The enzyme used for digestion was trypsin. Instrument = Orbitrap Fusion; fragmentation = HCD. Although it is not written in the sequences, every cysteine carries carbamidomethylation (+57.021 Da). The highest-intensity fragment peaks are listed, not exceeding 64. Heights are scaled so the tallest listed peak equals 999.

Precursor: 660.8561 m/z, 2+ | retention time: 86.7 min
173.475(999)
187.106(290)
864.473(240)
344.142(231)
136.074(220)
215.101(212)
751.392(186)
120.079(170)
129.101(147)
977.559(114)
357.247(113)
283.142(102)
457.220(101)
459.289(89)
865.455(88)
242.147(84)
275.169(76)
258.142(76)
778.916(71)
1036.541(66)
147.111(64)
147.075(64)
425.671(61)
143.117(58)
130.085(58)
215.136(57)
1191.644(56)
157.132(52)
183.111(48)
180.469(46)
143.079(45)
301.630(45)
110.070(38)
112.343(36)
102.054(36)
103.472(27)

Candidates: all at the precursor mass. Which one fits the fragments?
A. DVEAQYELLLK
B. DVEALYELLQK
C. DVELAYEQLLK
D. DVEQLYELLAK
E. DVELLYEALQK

It is E, DVELLYEALQK.

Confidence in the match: 99%
Matched peaks:
m/z 102.05: immonium E
m/z 129.10: y1-H2O
m/z 130.09: y1-NH3
m/z 136.07: immonium Y
m/z 147.11: y1
m/z 187.11: a2
m/z 215.10: b2
m/z 242.15: int LQ
m/z 258.14: y2-NH3
m/z 275.17: y2
m/z 344.14: b3
m/z 457.22: b4
m/z 459.29: y4
m/z 751.39: y6
m/z 864.47: y7
m/z 977.56: y8